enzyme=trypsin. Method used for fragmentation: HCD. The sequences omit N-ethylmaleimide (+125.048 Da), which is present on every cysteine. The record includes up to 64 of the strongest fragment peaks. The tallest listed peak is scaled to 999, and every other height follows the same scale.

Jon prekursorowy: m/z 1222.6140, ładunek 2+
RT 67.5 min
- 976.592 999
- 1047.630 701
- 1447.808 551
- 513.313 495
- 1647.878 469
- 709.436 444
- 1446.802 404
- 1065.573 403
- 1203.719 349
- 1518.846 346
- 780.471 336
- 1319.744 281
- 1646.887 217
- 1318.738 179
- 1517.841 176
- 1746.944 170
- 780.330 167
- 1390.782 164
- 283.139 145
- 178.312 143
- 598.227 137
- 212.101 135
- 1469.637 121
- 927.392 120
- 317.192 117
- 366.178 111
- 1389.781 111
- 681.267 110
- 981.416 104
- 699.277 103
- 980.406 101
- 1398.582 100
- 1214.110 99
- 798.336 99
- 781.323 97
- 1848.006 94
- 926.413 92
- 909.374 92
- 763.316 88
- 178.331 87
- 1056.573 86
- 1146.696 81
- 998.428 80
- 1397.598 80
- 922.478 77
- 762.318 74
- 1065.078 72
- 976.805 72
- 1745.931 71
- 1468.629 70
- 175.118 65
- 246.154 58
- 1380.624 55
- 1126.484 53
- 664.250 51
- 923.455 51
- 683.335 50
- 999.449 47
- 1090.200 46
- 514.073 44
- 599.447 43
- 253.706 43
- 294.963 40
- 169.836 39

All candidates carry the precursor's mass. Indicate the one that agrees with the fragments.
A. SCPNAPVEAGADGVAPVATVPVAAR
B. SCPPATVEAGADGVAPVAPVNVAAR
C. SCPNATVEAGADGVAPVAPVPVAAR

Answer C: SCPNATVEAGADGVAPVAPVPVAAR. b and y ions matched: 6 for A, 6 for B and 25 for C.

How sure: 99%
Ions assigned: y1 175.12, internal PN 212.10, y2 246.15, internal PNA 283.14, y3 317.19, y5 513.31, b5 598.23, b6-H2O 681.27, b6 699.28, y7 709.44, b7-H2O 780.33, y8 780.47, b7-NH3 781.32, b7 798.34, b8-H2O 909.37, b8 927.39, y10 976.59, b9-H2O 980.41, b9-H2O+i 981.42, b9 998.43, y11 1047.63, y23^2 1065.08, b11 1126.48, y12 1146.70, y13 1203.72, precursor-NH3^2 1214.11, y14 1318.74, y14+i 1319.74, y15 1389.78, y15+i 1390.78, b14 1397.60, y16 1446.80, y16+i 1447.81, b15 1468.63, b15+i 1469.64, y17 1517.84, y18 1646.89, y19 1745.93